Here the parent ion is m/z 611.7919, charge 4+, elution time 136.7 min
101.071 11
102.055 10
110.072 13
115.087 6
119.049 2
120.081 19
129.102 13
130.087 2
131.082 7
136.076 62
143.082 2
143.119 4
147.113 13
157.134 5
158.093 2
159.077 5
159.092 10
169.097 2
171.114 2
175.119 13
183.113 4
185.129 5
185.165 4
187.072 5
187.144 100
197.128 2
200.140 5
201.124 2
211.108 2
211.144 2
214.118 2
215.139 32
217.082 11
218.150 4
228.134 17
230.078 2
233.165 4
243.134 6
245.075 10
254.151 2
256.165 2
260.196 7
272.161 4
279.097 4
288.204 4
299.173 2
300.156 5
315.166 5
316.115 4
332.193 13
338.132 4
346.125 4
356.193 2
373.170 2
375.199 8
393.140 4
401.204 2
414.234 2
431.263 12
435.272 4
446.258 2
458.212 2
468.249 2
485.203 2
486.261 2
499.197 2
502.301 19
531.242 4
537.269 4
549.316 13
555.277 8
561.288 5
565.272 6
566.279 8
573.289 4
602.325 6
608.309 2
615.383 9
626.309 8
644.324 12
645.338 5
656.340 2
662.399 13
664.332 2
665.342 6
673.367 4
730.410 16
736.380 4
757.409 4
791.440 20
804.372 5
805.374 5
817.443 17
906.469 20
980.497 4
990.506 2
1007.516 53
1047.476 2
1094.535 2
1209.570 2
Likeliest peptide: SAIETAALADEYDNYSDLAVNAK
Est. probability: 0.99
Modified residues: none
Elemental formula: C105H162N26O41
Matched intensity: 35%
Bonds covered: 16 of 22
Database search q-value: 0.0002
Measured neutral mass: 2443.138 Da
Ions assigned: {"Imm-Y": 136.076, "y5": 502.301, "y8": 817.443, "y7": 730.410, "y1": 147.113, "y1-18": 129.102, "y3": 332.193, "y4": 431.263, "b7": 644.324, "Imm-E": 102.055, "y6": 615.383, "b7-18": 626.309, "b6-18": 555.277, "a2": 131.082, "b2": 159.077, "y3-17": 315.166, "y2-18": 200.140, "int(LAD)": 300.156, "b8": 757.409, "b3": 272.161, "int(YDN)": 393.140, "b6": 573.289, "y2": 218.150, "y9": 980.497, "int(ADE)": 316.115, "y11": 1209.570, "y2-17": 201.124, "b4": 401.204, "y1-17": 130.087, "y4-17": 414.234, "int(AVNA)": 356.193, "int(ETAA)": 373.170, "int(AAL)": 256.165, "b3-18": 254.151}

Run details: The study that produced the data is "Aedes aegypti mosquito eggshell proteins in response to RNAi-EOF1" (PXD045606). Sampled organism(s): Aedes aegypti aegypti. Eggshells enriched by Dounce homogenization and filtration, extracted in 6 M guanidine HCl, ethanol precipitated, run 1 cm into SDS-PAGE gel, in-gel trypsin/LysC digestion, Q Exactive Plus nanoESI LC-MS/MS. Conditions of this sample: material: eggshell from mature ovarian follicles; extract: 6 M guanidine hydrochloride extraction, gel band; time: 4 days after blood meal. Proteins were digested with trypsin. Note that the instrument was Q Exactive Plus.